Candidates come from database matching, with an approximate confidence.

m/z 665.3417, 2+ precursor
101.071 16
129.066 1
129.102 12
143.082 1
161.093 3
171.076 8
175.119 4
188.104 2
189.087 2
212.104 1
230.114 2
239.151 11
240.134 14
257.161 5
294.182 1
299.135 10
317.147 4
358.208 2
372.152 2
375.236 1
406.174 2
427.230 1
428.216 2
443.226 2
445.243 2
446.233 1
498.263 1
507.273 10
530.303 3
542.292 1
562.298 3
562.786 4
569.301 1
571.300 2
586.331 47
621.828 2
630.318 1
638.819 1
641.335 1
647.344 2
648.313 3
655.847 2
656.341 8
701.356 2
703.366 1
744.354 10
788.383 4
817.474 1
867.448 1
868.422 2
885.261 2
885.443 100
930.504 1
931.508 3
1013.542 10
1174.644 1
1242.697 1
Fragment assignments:
101.071,Q immonium
161.093,a2
171.076,b2-H2O
175.119,y1
189.087,b2
212.104,internal PN
230.114,internal TQ
257.161,internal QK
299.135,b3-H2O
317.147,b3
358.208,y3-NH3
375.236,y3
427.230,b4-H2O
428.216,b4-NH3
443.226,y8 2+
445.243,b4
498.263,y9-H2O 2+
507.273,y9 2+
542.292,b5
562.298,y10-H2O 2+
562.786,y10-NH3 2+
569.301,y5-NH3
571.300,y10 2+
586.331,y5
621.828,y11 2+
656.341,precursor-H2O 2+
701.356,y6
744.354,b7
788.383,y7
868.422,y8-NH3
885.443,y8
1013.542,y9
Matches: {"STQKPSDPNSIR": "very strong"}
Modified residues: none
From protein: RNA-binding S4 domain protein (Celly_0830, F0RCX5)
Species: Cellulophaga lytica
Measured neutral mass: 1328.669 Da

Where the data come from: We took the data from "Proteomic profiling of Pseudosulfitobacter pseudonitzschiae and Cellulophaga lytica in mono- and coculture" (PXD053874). The study's record names Cellulophaga lytica and Pseudosulfitobacter pseudonitzschiae. The sample: material: cells from agar colonies; medium: RMAR agar (1.2% agar). Cleavage enzyme: trypsin. How were the spectra acquired? On Orbitrap Exploris 480, using HCD.